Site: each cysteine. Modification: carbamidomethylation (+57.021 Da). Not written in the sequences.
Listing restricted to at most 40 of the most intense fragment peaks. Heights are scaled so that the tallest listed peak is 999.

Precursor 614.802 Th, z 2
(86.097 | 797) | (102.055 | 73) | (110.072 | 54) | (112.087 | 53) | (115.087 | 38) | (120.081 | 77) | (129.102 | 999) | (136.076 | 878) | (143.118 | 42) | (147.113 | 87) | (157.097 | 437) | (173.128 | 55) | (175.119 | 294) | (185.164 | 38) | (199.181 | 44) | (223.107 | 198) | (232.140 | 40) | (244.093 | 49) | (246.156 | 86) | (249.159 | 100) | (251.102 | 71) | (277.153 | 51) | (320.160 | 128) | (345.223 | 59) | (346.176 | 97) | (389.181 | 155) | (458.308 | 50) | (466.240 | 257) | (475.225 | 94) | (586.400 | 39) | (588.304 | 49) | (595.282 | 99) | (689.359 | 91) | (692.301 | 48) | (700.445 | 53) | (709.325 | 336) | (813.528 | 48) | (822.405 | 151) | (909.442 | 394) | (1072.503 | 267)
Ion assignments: 175.119 -> y1; 246.156 -> y2; 466.240 -> y4; 595.282 -> y5; 709.325 -> y6; 822.405 -> y7; 909.442 -> y8; 1072.503 -> y9; 157.097 -> b1; 320.160 -> b2; 692.301 -> y6-NH3; 389.181 -> b3-H2O; 129.102 -> a1; 223.107 -> internal YS-CO; 244.093 -> internal NE; 251.102 -> internal YS; 86.097 -> imm(L/I); 102.055 -> imm(E); 112.087 -> imm(R-NH3); 136.076 -> imm(Y)
Leading candidate: (carb)-IYSLNEGYAR
Reliability: 0.99
PTMs: carbamylation on the N-terminus; Elemental formula: C54H81N15O18; Backbone bonds with an ion: 8 of 9; Protein match: Fructose-1,6-bisphosphatase 1 (FBP1, P09467); Taxon: Homo sapiens; Precursor neutral mass: 1227.589 Da; Order taken from the database: G7-Y8

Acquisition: Taxon: Homo sapiens. Sample details: material: lung tissue; clinical group: lung squamous cell carcinoma tumor; method: label-free LC-MS/MS, Q Exactive, basic reversed-phase fractionation; fraction: bRPLC fraction 12. Proteins were cut into peptides with trypsin. Fragmented by HCD.